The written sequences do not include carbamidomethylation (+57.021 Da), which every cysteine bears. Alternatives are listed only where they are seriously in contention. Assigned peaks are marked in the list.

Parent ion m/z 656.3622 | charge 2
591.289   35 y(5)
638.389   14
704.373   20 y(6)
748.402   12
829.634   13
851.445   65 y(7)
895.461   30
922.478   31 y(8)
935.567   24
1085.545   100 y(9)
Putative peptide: IIYAFISNWGK, probability 99%
Modifications: none
Molecular formula: C65H94N14O15
Error: +5.7 ppm
Bond coverage: 5 of 10
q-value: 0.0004
From protein: Clathrin heavy chain 2 (CHC2, Q0WLB5)
Taxon: Arabidopsis thaliana
Residues the ladder does not order: S7-K11

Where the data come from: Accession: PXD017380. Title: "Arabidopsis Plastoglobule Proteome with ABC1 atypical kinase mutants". Species: Arabidopsis thaliana. Enzymatic digestion was performed using trypsin. MS used: Q Exactive.